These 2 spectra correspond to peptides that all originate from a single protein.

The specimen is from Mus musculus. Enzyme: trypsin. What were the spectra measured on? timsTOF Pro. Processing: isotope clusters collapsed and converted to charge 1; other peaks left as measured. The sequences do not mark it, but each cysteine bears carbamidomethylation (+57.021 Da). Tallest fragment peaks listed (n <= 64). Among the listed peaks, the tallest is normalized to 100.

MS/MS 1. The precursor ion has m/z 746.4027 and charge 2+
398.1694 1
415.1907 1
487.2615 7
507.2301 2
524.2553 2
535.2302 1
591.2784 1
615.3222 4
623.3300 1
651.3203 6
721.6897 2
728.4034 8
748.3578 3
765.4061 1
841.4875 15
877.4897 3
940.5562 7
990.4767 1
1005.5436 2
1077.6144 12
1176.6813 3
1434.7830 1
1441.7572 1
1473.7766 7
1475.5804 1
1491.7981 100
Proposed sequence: GGSNVHVILQPNTR
Match probability: 99%
Could also be: none close
Peak labels: b5-NH3 398.17 | b5 415.19 | y4 487.26 | b6-NH3 535.23 | y5 615.32 | b7 651.32 | y6 728.40 | y7 841.49 | b9 877.49 | y8 940.56 | b10 1005.54 | y9 1077.61 | y10 1176.68 | y13 1434.78 | p 1491.80

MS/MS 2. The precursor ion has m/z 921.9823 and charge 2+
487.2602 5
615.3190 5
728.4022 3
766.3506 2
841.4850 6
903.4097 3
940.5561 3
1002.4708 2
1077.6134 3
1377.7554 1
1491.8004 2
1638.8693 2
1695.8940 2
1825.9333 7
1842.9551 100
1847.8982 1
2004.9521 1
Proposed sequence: FGFGGSNVHVILQPNTR
Match probability: 99%
Could also be: none close
Peak labels: y4 487.26 | y5 615.32 | y6 728.40 | b8 766.35 | y7 841.49 | b9 903.41 | y8 940.56 | b10 1002.47 | y9 1077.61 | y12 1377.76 | y14 1491.80 | y15 1638.87 | y16 1695.89 | p 1842.96

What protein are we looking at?
Fatty acid synthase (Fasn, P19096).